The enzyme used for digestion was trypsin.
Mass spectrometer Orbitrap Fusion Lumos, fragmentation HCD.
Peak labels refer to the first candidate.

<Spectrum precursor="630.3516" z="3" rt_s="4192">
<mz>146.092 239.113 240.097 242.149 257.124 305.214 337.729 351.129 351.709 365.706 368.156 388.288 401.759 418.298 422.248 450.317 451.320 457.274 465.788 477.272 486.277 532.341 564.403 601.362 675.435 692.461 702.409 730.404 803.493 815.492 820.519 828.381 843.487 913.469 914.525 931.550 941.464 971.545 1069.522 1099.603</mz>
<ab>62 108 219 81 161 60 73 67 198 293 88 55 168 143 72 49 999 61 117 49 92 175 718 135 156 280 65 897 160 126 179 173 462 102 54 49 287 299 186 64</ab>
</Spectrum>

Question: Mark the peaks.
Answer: {"y1 +K(tmtpro)": 451.32, "y2 +L": 564.40, "y3 +Q": 692.46, "y4 +Q": 820.52, "b1 +(tmtpro)-L": 418.30, "b2 +N": 532.34, "b4 +S(ph)E": 828.38, "b5 +L": 941.46, "b6 +Q": 1069.52, "y3-NH3": 675.44, "y4-NH3": 803.49, "y5-NH3": 931.55, "b3-H3PO4": 601.36, "b4-H3PO4": 730.40, "b5-H3PO4": 843.49, "b6-H3PO4": 971.55, "b7-H3PO4": 1099.60, "a5": 913.47, "LQ internal": 242.15, "QQ internal": 257.12, "cleaved tag": 305.21}

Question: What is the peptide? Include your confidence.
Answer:
- (tmtpro)-LNS(ph)ELQQQLK(tmtpro) - confident, 99%